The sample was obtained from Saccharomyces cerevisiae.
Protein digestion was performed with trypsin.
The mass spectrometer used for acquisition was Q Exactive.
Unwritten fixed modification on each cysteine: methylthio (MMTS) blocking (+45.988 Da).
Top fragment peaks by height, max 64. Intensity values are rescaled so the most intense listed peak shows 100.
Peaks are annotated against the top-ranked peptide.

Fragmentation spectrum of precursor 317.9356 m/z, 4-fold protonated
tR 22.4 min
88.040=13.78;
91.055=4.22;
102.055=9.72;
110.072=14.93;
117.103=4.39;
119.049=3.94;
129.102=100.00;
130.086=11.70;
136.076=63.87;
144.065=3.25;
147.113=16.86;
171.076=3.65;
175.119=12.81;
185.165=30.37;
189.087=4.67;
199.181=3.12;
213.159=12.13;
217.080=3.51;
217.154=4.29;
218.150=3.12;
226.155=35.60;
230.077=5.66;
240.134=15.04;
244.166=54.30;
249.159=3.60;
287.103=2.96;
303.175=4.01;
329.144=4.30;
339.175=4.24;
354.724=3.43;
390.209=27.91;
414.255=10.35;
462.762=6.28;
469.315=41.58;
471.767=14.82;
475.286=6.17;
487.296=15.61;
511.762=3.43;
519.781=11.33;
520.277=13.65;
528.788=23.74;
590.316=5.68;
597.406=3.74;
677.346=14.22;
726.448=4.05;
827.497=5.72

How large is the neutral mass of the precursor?
The calculation (m/z − 1.00728) × 4 returns 1267.713 Da.

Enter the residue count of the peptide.
The peptide has 11 residues.

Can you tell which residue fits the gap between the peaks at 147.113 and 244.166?
The gap comes to 97.053. The residue that fits is proline (P), residue mass 97.053.

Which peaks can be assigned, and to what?
147.113 -> y1, 244.166 -> y2, 469.315 -> y4, 597.406 -> y5, 726.448 -> y6, 827.497 -> y7, 414.255 -> y7++, 471.767 -> y8++, 528.788 -> y9++, 213.159 -> b2, 129.102 -> y1-H2O, 130.086 -> y1-NH3, 226.155 -> y2-H2O, 354.724 -> y6-H2O++, 462.762 -> y8-H2O++, 519.781 -> y9-H2O++, 520.277 -> y9-NH3++, 185.165 -> a2, 329.144 -> int VND, 88.040 -> imm. D, 102.055 -> imm. E

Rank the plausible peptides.
IVNDTEKPKPK
Match confidence: 99%